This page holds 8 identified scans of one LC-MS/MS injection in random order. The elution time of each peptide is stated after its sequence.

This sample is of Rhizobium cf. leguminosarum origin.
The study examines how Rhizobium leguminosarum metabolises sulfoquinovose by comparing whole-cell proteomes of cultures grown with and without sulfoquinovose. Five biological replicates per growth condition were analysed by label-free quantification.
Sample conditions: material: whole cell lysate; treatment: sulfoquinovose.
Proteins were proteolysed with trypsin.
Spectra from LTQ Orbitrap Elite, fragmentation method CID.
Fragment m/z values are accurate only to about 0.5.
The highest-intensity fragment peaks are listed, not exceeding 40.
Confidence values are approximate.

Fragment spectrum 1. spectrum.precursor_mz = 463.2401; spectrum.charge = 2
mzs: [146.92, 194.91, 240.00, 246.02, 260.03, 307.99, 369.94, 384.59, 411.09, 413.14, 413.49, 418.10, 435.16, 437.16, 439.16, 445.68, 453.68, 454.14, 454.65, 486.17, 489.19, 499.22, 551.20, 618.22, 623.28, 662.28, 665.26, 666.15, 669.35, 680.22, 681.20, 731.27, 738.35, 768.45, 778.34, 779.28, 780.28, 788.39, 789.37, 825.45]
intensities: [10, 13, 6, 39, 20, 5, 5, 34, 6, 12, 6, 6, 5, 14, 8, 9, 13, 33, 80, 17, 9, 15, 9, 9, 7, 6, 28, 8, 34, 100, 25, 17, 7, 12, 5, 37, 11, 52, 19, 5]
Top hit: HGLENEVK
P(correct): 99%
Competing matches: none in contention
Marked peaks:
680.22 b6
788.39 y7
246.02 y2
779.28 b7
454.14 parent-H2O 2+
681.20 b6 M+1
789.37 y7 M+1
731.27 y6
437.16 b4
194.91 b2
780.28 b7 M+1
146.92 y1
618.22 y5
551.20 b5
489.19 y4
662.28 b6-H2O
307.99 b3
Retention time: 18.3 min

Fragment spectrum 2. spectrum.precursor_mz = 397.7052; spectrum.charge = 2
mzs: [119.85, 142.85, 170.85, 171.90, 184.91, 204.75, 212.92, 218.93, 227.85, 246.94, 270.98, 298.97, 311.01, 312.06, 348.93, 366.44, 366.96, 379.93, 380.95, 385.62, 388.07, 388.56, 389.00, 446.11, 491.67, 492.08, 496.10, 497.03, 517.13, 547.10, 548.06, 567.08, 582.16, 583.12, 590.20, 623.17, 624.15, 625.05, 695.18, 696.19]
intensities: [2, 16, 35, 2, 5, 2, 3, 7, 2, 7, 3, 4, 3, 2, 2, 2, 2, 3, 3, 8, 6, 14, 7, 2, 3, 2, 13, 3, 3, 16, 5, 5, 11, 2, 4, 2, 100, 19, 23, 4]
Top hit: VAGAFSDK
P(correct): 99%
Competing matches: none in contention
Marked peaks:
624.15 y6
170.85 b2
695.18 y7
625.05 y6 M+1
142.85 a2
388.56 parent-H2O 2+
496.10 y4
567.08 y5
696.19 y7 M+1
298.97 b4
497.03 y4 M+1
270.98 a4
227.85 b3
348.93 y3
446.11 b5
119.85 immonium F
Retention time: 20.5 min

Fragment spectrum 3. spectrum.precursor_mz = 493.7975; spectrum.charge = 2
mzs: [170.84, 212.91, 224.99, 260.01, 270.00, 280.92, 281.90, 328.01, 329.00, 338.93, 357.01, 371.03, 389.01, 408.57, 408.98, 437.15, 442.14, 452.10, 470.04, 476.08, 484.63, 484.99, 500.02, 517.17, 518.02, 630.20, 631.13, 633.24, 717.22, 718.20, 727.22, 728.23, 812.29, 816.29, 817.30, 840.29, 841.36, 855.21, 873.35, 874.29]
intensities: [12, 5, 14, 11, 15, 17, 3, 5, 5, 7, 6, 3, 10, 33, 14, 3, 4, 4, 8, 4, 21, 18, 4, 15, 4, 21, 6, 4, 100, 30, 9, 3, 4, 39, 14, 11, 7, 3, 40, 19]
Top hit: IGVSLQEIK
P(correct): 99%
Competing matches: none in contention
Marked peaks:
717.22 y6
873.35 y8
816.29 y7
408.57 y7 2+
718.20 y6 M+1
630.20 y5
484.63 parent-H2O 2+
874.29 y8 M+1
270.00 b3
517.17 y4
817.30 y7 M+1
170.84 b2
840.29 b8
260.01 y2
389.01 y3
727.22 b7
470.04 b5
338.93 b4-H2O
841.36 b8 M+1
357.01 b4
631.13 y5 M+1
329.00 a4
518.02 y4 M+1
812.29 a8
442.14 a5
452.10 b5-H2O
500.02 y4-NH3
371.03 y3-H2O
728.23 b7 M+1
437.15 y8 2+
Retention time: 49.6 min

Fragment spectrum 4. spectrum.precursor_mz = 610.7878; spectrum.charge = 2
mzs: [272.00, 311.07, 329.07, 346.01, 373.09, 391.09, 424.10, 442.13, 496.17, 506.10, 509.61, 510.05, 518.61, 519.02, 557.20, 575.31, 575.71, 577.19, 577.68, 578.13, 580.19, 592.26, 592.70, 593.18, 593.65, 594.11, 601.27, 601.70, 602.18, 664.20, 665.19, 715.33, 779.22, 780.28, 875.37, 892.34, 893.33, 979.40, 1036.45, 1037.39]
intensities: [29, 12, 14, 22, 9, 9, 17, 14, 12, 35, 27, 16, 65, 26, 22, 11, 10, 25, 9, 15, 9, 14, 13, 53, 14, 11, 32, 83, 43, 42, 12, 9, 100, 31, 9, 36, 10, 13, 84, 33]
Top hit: AIGSLDSAC[Carbamidomethyl]GNR
P(correct): 99%
Competing matches: none in contention
Marked peaks:
779.22 y7
1036.45 y10
601.70 parent-H2O 2+
518.61 y10 2+
664.20 y6
892.34 y8
506.10 y4
1037.39 y10 M+1
780.28 y7 M+1
272.00 y2-NH3
577.19 y5
557.20 b6
346.01 y3
424.10 b5-H2O
442.13 b5
329.07 b4
979.40 y9
311.07 b4-H2O
665.19 y6 M+1
575.31 y11 2+
893.33 y8 M+1
875.37 b9
715.33 b8
Retention time: 26.4 min

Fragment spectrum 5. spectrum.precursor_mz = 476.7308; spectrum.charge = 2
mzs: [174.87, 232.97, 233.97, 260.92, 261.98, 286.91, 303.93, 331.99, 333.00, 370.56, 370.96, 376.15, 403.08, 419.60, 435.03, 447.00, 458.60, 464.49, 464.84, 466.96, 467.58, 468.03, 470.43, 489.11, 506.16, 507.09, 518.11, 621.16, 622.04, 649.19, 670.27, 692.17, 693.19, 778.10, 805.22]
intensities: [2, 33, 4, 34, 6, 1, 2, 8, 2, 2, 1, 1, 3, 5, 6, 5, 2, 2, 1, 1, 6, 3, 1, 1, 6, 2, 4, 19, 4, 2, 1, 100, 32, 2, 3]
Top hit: FLADAMER
P(correct): 99%
Competing matches: none in contention
Marked peaks:
692.17 y6
260.92 b2
232.97 a2
693.19 y6 M+1
621.16 y5
331.99 b3
435.03 y3
467.58 parent-H2O 2+
506.16 y4
447.00 b4
622.04 y5 M+1
518.11 b5
805.22 y7
403.08 y7 2+
507.09 y4 M+1
Retention time: 40.1 min

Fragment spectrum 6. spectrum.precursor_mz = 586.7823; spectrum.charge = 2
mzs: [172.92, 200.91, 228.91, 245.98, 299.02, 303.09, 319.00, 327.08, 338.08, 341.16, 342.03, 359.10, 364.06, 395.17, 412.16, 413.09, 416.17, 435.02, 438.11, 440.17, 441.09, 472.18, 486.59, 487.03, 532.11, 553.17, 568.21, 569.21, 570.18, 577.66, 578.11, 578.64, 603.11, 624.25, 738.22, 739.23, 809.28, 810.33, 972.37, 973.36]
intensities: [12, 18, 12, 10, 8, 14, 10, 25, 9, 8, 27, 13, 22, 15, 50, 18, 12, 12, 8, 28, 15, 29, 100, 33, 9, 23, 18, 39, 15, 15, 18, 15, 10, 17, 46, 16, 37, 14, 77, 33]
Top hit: SLYANADYQK
P(correct): 99%
Competing matches: none in contention
Marked peaks:
486.59 y8 2+
972.37 y8
738.22 y6
809.28 y7
973.36 y8 M+1
553.17 y4
364.06 b3
200.91 b2
624.25 y5
739.23 y6 M+1
577.66 parent-H2O 2+
810.33 y7 M+1
435.02 b4
603.11 b6-NH3
532.11 b5-NH3
438.11 y3
Retention time: 27.7 min

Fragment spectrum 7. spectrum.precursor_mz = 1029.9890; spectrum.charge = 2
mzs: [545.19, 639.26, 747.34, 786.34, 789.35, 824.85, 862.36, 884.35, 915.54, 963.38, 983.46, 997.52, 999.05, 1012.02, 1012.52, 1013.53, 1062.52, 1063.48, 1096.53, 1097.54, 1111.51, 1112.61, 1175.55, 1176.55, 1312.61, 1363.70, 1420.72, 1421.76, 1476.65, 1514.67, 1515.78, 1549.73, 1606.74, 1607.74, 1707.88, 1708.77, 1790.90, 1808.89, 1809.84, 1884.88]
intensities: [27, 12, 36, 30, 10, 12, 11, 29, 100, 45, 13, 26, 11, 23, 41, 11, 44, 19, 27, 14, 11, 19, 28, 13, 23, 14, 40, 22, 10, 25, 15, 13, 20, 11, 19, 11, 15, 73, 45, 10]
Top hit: HITTGEGGMIVTDSDALADR
P(correct): 99%
Competing matches: none in contention
Marked peaks:
1808.89 y18
963.38 y9
1809.84 y18 M+1
1062.52 y10
1420.72 y14
747.34 y7
884.35 b9
1175.55 y11
545.19 y5
1096.53 b11
997.52 b10
1514.67 b15
1312.61 b13
1421.76 y14 M+1
1606.74 y16
1063.48 y10 M+1
1707.88 y17
1515.78 b15 M+1
1790.90 y18-H2O
1097.54 b11 M+1
1363.70 y13
1549.73 y15
1176.55 y11 M+1
639.26 b6
1607.74 y16 M+1
862.36 y8
1708.77 y17 M+1
1884.88 b19
Retention time: 52.8 min

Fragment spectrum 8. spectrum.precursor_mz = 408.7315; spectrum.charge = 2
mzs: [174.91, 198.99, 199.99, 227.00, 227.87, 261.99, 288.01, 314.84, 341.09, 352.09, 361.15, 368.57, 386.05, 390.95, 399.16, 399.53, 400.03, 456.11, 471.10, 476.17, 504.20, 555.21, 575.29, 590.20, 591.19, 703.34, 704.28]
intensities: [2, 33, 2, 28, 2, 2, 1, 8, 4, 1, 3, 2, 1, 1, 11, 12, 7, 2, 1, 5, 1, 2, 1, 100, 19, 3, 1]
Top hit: LINDVSR
P(correct): 99%
Competing matches: none in contention
Marked peaks:
590.20 y5
198.99 a2
227.00 b2
591.19 y5 M+1
399.53 parent-H2O 2+
476.17 y4
341.09 b3
361.15 y3
703.34 y6
261.99 y2
174.91 y1
456.11 b4
555.21 b5
704.28 y6 M+1
Retention time: 22.4 min